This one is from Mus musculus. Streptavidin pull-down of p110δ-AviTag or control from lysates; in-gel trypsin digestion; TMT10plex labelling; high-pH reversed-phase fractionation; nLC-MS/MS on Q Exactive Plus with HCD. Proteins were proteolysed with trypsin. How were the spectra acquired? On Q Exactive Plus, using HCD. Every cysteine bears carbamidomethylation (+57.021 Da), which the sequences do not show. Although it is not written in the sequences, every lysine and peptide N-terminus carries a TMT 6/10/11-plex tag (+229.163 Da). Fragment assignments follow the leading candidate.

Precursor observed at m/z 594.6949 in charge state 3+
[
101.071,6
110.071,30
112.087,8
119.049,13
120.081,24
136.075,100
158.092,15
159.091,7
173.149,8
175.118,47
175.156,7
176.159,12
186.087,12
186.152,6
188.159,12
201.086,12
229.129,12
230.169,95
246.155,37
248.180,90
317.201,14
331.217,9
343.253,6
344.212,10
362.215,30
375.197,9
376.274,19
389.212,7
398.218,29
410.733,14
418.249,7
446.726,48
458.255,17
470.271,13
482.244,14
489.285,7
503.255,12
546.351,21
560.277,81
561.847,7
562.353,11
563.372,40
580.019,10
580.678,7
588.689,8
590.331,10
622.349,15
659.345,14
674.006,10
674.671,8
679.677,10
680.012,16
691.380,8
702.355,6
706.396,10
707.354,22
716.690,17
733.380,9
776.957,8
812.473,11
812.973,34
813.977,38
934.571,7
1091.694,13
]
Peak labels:
imm(F): 120.081
whole tag: 230.169
b1: 331.217
y1: 376.274
b2: 418.249
b3: 489.285
y5^2: 546.351
p-H2O^3: 588.689
b4: 590.331
b5: 691.380
y5: 1091.694
Best match: TSATTPNFKK, 90%
Elemental formula: C72[13C]12H139N16[15N]3O22
Calculated monoisotopic mass: 1781.0656 Da
Error: -1.5 ppm
Protein match: Nucleolar and spindle-associated protein 1 (Nusap1, Q9ERH4)
Protein positions: 187-196